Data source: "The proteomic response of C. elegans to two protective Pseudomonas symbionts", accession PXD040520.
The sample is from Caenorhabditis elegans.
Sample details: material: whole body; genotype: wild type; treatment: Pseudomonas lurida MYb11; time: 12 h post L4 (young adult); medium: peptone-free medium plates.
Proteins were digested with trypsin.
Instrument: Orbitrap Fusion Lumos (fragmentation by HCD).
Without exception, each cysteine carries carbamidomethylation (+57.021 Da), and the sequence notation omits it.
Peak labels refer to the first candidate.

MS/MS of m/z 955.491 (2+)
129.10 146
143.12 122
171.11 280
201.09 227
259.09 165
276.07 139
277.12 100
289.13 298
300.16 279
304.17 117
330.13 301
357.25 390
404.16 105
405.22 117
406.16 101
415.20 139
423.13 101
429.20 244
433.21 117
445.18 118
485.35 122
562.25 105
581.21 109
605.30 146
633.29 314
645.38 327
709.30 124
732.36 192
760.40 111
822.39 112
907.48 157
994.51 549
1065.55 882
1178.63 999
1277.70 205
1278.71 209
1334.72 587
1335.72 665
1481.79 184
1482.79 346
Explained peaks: y3 +PIK (357.25), y4 +K (485.35), y5 +C (645.38), y6 +D (760.40), y7 +F (907.48), y8 +S (994.51), y9 +A (1065.55), y10 +I (1178.63), y11 +V (1277.70), y12 +G (1334.72), y13 +F (1481.79), b2 +VA (171.11), b3 +E (300.16), b4 +E (429.20), b6 +FG (633.29), b7 +V (732.36), y1-H2O (129.10), a2 (143.12), a6 (605.30), internal-AE (201.09), internal-EE (259.09), internal-DC (276.07), internal-EF (277.12), internal-CK (289.13), internal-FGV (304.17), internal-AEE (330.13), internal-DCK (404.16), internal-EEF (406.16), internal-FDC (423.13), internal-EFGV (433.21), y11 iso1 (1278.71), y12 iso1 (1335.72)
Candidates:
1. VAEEFGVIASFDCKPIK (prob. 0.99)
Formula: C87H136N20O26S | Calculated monoisotopic mass: 1908.9655 Da | Share of listed intensity explained: 88% | Protein: Glutamine synthetase (gln-3, Q9U307) | Protein positions: 233-249